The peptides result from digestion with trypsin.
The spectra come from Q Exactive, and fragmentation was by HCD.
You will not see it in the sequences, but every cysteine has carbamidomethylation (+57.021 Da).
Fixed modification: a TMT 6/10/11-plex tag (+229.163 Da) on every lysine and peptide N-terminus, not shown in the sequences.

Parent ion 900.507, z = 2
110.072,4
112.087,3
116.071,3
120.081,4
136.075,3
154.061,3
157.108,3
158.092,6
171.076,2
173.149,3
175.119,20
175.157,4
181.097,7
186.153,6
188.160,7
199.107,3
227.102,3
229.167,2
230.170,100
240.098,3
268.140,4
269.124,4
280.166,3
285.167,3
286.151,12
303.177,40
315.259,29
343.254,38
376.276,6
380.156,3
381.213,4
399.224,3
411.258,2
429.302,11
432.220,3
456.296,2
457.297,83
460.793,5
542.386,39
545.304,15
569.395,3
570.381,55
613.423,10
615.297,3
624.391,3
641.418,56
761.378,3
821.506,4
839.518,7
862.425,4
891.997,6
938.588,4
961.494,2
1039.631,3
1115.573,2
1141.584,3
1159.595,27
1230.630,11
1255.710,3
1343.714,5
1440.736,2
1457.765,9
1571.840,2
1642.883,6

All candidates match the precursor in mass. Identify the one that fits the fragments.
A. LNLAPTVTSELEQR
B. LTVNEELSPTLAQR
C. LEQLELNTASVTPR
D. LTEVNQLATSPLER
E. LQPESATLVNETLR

Answer: A (LNLAPTVTSELEQR).

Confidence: 0.99
Peaks accounted for: 112.087 [Imm-R-NH3]; 157.108 [y1-H2O]; 158.092 [y1-NH3]; 175.119 [y1]; 181.097 [internal PT-H2O]; 199.107 [internal PT]; 230.170 [tag ion]; 285.167 [y2-H2O]; 286.151 [y2-NH3]; 303.177 [y2]; 315.259 [a1]; 343.254 [b1]; 399.224 [internal PTVT]; 429.302 [a2]; 432.220 [y3]; 457.297 [b2]; 542.386 [a3]; 545.304 [y4]; 570.381 [b3]; 613.423 [a4]; 615.297 [internal PTVTSE]; 624.391 [b4-NH3]; 641.418 [b4]; 761.378 [y6]; 821.506 [b6-H2O]; 839.518 [b6]; 862.425 [y7]; 891.997 [precursor-NH3²⁺]; 938.588 [b7]; 961.494 [y8]; 1039.631 [b8]; 1141.584 [y10-H2O]; 1159.595 [y10]; 1230.630 [y11]; 1255.710 [b10]; 1343.714 [y12]; 1440.736 [y13-NH3]; 1457.765 [y13]